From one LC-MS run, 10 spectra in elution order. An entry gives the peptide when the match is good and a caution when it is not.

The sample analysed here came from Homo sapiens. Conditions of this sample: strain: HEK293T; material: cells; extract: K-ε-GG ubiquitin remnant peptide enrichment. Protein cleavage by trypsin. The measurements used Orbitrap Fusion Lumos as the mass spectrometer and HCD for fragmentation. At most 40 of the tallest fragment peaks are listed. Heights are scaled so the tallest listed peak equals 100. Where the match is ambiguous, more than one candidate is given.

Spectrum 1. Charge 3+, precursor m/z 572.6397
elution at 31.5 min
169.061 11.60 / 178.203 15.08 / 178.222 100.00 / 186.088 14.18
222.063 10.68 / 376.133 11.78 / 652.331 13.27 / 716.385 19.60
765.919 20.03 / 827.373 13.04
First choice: GQVKEEGINKSEK(+114.04)R (confidence 0.25); GQVKEEGINK(+114.04)SEKR (confidence 0.25)
Positional isomers that this scan does not fully resolve.
Assigned peaks for the first candidate:
ion	m/z
b2-NH3+	169.061
b2+	186.088
y10++	652.331
y11++	716.385
y12++	765.919

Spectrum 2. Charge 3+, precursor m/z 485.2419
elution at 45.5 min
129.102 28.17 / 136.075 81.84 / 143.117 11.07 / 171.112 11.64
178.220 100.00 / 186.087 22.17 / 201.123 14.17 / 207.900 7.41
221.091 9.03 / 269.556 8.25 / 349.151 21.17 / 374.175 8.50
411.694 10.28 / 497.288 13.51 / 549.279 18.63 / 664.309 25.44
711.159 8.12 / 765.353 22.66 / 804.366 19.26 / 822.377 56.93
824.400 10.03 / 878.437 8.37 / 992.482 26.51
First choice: YGQLGLGTDC(+57.02)K(+114.04)K (confidence 0.99)
Assigned peaks:
ion	m/z
y1-H2O+	129.102
immonium Y	136.075
int. LG-CO	143.117
int. LG	171.112
int. GQ	186.087
b2+	221.091
b3+	349.151
y5-H2O++	374.175
y6++	411.694
y3+	549.279
y4+	664.309
y5+	765.353
y6-H2O+	804.366
y6+	822.377
y8+	992.482

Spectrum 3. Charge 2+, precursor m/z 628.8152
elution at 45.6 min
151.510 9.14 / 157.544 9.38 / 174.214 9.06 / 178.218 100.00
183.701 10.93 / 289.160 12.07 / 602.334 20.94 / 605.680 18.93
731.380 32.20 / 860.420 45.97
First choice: (-17.03)-QVSVEEAK(+114.04)NR (confidence 0.90)
Assigned peaks:
ion	m/z
y2+	289.160
y4+	602.334
y5+	731.380
y6+	860.420

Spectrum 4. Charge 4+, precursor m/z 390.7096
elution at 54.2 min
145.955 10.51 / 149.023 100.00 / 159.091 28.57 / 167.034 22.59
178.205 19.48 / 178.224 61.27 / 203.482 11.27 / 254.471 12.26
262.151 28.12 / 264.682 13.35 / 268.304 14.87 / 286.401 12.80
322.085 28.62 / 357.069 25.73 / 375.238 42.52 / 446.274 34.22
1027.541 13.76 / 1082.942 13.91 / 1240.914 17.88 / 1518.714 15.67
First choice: EK(+114.04)DEKIAWALSR (confidence 0.45); EKDEK(+114.04)IAWALSR (confidence 0.40)
Positional isomers that this scan does not fully resolve.
Assigned peaks for the first candidate:
ion	m/z
immonium W	159.091
y2+	262.151
y3+	375.238
y4+	446.274

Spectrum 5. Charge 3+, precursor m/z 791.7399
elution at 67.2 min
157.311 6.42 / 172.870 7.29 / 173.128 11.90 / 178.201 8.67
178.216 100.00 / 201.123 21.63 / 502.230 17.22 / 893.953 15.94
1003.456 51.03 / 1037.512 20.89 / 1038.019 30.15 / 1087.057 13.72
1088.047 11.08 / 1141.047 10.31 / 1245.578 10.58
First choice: SLVSVTK(+114.04)EGLELPEDEEEKK (confidence 0.90)
Assigned peaks:
ion	m/z
a2+	173.128
b2+	201.123
y8++	502.230
y14++	893.953
y8+	1003.456
y17++	1037.512
y17++ 13C	1038.019
y18++	1087.057
y10+	1245.578

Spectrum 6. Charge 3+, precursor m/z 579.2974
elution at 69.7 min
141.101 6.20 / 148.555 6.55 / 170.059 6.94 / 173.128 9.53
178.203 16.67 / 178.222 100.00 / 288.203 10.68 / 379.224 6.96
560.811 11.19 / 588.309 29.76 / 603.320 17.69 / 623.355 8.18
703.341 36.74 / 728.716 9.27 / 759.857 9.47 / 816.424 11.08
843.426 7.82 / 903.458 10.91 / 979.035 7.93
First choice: LWK(+114.04)SGFSLDNGELR (confidence 0.90)
Assigned peaks:
ion	m/z
y2+	288.203
y5+	588.309
y6+	703.341
y7+	816.424
y8+	903.458

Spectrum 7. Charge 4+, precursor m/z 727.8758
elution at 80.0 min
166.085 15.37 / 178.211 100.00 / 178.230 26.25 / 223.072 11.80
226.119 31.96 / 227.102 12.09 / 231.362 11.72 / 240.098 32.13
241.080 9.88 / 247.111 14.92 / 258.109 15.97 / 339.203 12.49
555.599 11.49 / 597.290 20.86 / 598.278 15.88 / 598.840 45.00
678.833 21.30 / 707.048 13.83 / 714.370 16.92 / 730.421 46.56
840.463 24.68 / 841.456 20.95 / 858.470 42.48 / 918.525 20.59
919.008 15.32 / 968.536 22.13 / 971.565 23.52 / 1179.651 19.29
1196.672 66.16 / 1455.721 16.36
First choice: EQPEK(+114.04)EPELQQYVPQLQNNTILR (confidence 0.60)
Assigned peaks:
ion	m/z
int. QP	226.119
int. PE	227.102
b2-H2O+	240.098
b2-NH3+	241.080
b2+	258.109
int. PQL	339.203
y10++	598.840
y6+	730.421
y7-H2O+	840.463
y7-NH3+	841.456
y7+	858.470
y8+	971.565
y10-NH3+	1179.651
y10+	1196.672

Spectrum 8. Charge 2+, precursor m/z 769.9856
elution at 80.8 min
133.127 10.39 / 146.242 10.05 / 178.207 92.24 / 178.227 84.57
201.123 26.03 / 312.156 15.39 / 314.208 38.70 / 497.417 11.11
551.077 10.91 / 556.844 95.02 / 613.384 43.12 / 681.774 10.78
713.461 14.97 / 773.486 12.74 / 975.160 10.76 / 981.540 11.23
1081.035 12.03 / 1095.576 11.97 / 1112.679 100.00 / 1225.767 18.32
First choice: SIILPK(+114.04)SLISVVR (confidence 0.90)
Assigned peaks:
ion	m/z
b2+	201.123
b3+	314.208
y9++	556.844
y10++	613.384
y7+	773.486
y9+	1112.679
y10+	1225.767

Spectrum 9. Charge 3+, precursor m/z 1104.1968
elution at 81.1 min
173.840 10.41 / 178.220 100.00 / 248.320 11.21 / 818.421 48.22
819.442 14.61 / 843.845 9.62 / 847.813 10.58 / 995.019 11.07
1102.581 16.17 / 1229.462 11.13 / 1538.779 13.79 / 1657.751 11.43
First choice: ELQNEVEK(+114.04)QMNMSPPPGNAGPVIMSIEEK (confidence 0.60)
Assigned peaks:
ion	m/z
y16++	818.421
y10+	1102.581
y15+	1538.779
b13-H2O+	1657.751

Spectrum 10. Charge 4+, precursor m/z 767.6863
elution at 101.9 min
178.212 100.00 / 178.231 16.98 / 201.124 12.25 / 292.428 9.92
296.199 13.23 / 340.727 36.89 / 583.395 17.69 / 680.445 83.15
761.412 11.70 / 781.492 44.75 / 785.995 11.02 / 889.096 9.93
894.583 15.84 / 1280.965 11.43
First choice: VTLATLK(+114.04)MSVQPTVSLGGFEITPPVVLR (confidence 0.60)
Assigned peaks:
ion	m/z
b2+	201.124
b3-H2O+	296.199
y6++	340.727
y5+	583.395
y6+	680.445
y7+	781.492
y8+	894.583